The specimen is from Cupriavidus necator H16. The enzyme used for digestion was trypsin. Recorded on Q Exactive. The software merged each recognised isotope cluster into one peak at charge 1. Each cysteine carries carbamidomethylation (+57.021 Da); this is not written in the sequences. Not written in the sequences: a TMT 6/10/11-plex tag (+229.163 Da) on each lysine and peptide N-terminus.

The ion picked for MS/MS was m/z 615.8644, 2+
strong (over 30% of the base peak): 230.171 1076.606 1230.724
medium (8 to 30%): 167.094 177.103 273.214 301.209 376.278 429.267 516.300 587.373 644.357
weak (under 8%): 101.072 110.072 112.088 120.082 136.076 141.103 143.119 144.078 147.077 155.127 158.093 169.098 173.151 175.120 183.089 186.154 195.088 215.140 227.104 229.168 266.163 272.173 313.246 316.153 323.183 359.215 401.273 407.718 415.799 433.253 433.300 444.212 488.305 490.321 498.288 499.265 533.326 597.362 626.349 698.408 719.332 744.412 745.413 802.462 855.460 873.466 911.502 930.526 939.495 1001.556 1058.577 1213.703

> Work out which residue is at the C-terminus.
K, that is, lysine.

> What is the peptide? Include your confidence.
AQSQPNK 0.99

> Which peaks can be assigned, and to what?
101.07 Imm-Q; 230.17 whole tag; 273.21 a1; 301.21 b1; 376.28 y1; 401.27 a2; 429.27 b2; 488.31 a3; 490.32 y2; 498.29 b3-H2O; 516.30 b3; 587.37 y3; 626.35 b4-H2O; 644.36 b4; 698.41 y4-NH3; 802.46 y5; 855.46 b6; 930.53 y6; 1230.72 precursor